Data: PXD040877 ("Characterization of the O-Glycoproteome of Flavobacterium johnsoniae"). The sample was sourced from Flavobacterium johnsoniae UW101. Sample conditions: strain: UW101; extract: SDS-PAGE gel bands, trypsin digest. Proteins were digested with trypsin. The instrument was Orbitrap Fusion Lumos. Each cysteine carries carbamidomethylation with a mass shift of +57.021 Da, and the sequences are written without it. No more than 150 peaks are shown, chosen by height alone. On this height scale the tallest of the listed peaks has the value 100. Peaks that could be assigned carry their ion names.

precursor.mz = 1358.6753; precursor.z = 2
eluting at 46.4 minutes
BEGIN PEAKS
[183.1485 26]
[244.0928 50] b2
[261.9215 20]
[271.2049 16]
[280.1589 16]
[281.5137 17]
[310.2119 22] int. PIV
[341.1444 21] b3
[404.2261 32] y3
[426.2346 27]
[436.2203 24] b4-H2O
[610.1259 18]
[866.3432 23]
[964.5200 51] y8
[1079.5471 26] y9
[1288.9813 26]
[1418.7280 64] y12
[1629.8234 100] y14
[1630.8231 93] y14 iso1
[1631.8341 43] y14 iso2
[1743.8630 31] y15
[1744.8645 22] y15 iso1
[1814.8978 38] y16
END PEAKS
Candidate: ENPIVFAMANPNPEIDYNLAVQTR 0.90
Modified residues: none; Formula: C120H186N32O38S; Theoretical neutral mass: 2715.3327 Da; Precursor error: +1.2 ppm; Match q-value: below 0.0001; Residues whose order the peaks leave open: E1-N2, I4-M8, P11-N12, P13-I15, Y17-V21, Q22-R24